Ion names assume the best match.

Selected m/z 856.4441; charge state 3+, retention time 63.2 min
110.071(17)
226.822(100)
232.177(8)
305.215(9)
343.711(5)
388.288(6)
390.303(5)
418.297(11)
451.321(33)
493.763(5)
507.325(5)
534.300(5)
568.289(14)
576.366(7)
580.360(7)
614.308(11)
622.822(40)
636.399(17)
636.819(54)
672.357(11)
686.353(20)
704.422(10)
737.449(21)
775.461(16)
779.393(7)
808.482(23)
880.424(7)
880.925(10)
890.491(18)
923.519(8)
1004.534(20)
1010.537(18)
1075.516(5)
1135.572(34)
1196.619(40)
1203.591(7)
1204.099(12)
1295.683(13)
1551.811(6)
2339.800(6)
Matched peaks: 451.321 [y1], 636.399 [y3], 737.449 [y4], 808.482 [y5], 923.519 [y6], 1010.537 [y7], 1196.619 [y8], 1295.683 [y9], 1075.516 [y17^2], 418.297 [b1], 576.366 [b3], 704.422 [b4], 775.461 [b5], 890.491 [b6], 1004.534 [b7], 1135.572 [b8], 636.819 [b9^2], 686.353 [b10^2], 779.393 [b11^2], 880.424 [b13^2], 390.303 [a1], 110.071 [imm H], 305.215 [intact tag], 880.925 [b13^2 13C]
Putative peptide: (+304.21)-LGTQAN(+0.98)NMHVWSDATGQK(+304.21) [firm]
Modified residues: a TMTpro tag on the N-terminus, deamidation on N6 and a TMTpro tag on K18
Chemical formula: C98[13C]14H177N27[15N]4O35S
Calculated monoisotopic mass: 2566.3095 Da
Matched intensity: 63%
Cleavages seen: 15 of 17

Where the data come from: The protease here was trypsin. Instrument: Orbitrap Fusion Lumos.